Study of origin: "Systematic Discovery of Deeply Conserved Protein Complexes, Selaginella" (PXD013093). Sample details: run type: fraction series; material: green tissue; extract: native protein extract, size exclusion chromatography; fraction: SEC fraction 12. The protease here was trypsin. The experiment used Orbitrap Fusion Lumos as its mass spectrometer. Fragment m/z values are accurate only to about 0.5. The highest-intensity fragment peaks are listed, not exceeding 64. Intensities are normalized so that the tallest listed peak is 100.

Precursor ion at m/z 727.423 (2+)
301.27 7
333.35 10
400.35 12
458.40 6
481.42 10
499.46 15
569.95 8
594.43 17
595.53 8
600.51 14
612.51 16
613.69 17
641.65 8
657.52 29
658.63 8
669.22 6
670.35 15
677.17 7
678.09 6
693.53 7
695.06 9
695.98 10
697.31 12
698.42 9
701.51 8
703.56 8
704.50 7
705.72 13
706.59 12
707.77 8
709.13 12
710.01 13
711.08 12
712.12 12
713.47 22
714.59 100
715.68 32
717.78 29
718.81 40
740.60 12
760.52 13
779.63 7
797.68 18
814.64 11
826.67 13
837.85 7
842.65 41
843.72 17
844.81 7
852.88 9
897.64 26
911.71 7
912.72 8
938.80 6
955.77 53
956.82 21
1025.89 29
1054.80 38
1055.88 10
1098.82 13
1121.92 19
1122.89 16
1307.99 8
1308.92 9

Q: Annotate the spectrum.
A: y3 (333.35), y6 (657.52), y7 (714.59), y8 (842.65), y9 (955.77), y10 (1054.80), b3 (301.27), b4 (400.35), b5 (499.46), b6 (612.51), b7 (740.60), b8 (797.68), b11 (1121.92), b13 (1307.99), y9-NH3 (938.80), b5-H2O (481.42), b6-H2O (594.43), b8-H2O (779.63), precursor-H2O 2+ (718.81), y6 13C (658.63), y7 13C (715.68), y8 13C (843.72), y9 13C (956.82), y10 13C (1055.88), b11 13C (1122.89), b13 13C (1308.92)

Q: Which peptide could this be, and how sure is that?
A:
  SVNVVLQGPNLSVK | almost certain

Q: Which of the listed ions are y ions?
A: y3, y6, y7, y8, y9 and y10.

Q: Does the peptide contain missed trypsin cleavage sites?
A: No missed cleavages.